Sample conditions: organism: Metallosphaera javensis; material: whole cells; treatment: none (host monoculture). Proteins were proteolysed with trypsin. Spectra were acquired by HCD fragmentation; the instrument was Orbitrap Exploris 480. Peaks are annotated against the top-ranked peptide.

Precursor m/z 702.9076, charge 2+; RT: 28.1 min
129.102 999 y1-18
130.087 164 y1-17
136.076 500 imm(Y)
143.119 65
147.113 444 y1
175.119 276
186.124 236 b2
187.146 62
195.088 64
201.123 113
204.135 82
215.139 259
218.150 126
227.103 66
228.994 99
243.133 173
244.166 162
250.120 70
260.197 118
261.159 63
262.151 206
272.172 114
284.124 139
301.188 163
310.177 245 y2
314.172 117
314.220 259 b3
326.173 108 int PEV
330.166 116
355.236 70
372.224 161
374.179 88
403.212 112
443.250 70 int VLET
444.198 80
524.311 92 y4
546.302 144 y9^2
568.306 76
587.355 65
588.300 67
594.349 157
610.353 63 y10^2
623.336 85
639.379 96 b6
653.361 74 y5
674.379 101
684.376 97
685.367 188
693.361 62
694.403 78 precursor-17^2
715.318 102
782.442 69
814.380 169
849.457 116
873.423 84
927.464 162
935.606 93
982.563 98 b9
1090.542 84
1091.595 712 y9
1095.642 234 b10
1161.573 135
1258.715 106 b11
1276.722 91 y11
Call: KGKPEVLETLYK
Assignment confidence: very strong
Also possible: none in contention
Monoisotopic mass: 1403.8024 Da | Precursor mass error: -1.3 ppm | Matched intensity: 49% | Cleavages seen: 9 of 11 | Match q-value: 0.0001